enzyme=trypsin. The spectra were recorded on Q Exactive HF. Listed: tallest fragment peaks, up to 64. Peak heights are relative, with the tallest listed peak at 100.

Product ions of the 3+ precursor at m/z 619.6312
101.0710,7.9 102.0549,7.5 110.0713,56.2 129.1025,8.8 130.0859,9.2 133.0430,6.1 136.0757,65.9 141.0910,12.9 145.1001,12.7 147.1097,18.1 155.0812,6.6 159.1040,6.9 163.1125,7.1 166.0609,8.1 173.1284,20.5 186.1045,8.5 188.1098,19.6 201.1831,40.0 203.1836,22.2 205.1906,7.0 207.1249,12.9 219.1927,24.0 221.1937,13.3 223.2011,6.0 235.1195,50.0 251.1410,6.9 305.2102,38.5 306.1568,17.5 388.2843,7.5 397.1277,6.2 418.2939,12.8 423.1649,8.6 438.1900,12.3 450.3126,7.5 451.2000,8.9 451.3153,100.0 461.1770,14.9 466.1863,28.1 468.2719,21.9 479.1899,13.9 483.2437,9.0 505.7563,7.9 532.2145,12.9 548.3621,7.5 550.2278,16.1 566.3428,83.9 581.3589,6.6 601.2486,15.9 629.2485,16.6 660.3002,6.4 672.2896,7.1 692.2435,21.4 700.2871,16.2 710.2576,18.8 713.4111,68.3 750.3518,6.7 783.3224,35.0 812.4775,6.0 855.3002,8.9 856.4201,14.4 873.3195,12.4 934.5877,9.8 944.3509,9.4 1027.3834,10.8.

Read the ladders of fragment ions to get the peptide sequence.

Precursor record: m/z 619.6312 | charge 3+ | neutral mass 1855.872 Da.

The y series goes from the C-terminus, and its starting value is water plus a proton (19.018):
y1 451.3153: +432.2975 = K(+304.21)
y2 566.3428: +115.0275 = D
y3 713.4111: +147.0683 = F
y4 812.4775: +99.0664 = V
Mass difference, last y ion to MH+: 1044.40 = a gap (residues unknown)

With a proton (1.007) as the starting point, the b ladder from the N-terminus reads:
b? 479.1899: +478.1826 = a gap (residues unknown)
b? 550.2278: +71.0379 = A
b? 710.2576: +160.0298 = C(+57.02)
b? 873.3195: +163.0619 = Y
b? 944.3509: +71.0314 = A

Between the cleavages of b 944.3509 and y 812.4775, by the precursor mass: 101.06 = T

From these steps alone: {478.1826}AC[+57.0215]YATVFDK[+304.2054].

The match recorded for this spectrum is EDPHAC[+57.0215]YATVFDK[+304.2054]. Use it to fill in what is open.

478.1826 Da is EDPH, whose residues add up to 478.181.
The whole peptide comes to 1855.872 Da, against 1855.872 measured.

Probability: 0.99
Labelled peaks:
102.05,a1+
110.07,immonium H
133.04,immonium C(cam)
136.08,immonium Y
207.12,int PH-CO
235.12,int PH
305.21,whole tag
306.16,int PHA
451.32,y1+
461.18,b4-H2O+
466.19,int PHAC[+57.0215]
479.19,b4+
532.21,b5-H2O+
550.23,b5+
566.34,y2+
629.25,int PHAC[+57.0215]Y
692.24,b6-H2O+
700.29,int PHAC[+57.0215]YA
710.26,b6+
713.41,y3+
812.48,y4+
855.30,b7-H2O+
873.32,b7+
944.35,b8+
1027.38,b9-H2O+